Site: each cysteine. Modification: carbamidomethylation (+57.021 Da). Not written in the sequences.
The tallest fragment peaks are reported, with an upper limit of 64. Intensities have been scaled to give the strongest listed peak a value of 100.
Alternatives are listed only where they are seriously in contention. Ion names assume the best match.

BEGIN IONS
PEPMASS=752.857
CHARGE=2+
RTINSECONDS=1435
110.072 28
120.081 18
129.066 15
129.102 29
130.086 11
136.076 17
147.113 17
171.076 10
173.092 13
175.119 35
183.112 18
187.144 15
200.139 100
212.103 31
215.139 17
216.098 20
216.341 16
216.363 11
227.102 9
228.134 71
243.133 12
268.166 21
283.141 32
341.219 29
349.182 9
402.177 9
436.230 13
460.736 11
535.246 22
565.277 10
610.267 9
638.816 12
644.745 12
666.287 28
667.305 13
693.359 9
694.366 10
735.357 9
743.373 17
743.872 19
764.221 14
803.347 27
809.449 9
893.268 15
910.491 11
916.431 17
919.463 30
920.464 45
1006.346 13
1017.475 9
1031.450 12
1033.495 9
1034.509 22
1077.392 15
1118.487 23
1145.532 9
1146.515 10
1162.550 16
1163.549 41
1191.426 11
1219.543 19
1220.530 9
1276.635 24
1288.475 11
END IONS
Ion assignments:
y1 +R 175.119
y3 +SS 349.182
y5 +GE 535.246
y6 +M 666.287
y7 +H 803.347
y7²⁺ 402.177
y8 +L 916.431
y9 +D 1031.450
y10 +S 1118.487
y11 +T 1219.543
y11²⁺ 610.267
b2 +AT 173.092
b3-H2O 268.166
imm(H) 110.072
Peptide: ATLTSDLHMGESSR [secure, 99%]
Modified residues: none
Elemental formula: C60H101N19O24S
Monoisotopic mass: 1503.6988 Da
Measured neutral mass: 1503.699 Da
Peptide ends: one end was not made by the enzyme

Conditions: In terms of species, the sample is from Echinococcus multilocularis. Vesicle tissue lysed in 8 M urea, reduced, alkylated, short SDS-PAGE, lane cut into five slices, in-gel trypsin digestion; nanoLC C18 40-min gradient on Q Exactive, data-dependent top-10 label-free acquisition. Sample conditions: material: metacestode vesicle tissue; method: nanoLC C18, Q Exactive, data-dependent label-free. The peptides come from proteins digested with trypsin. MS2 fragmentation method: HCD.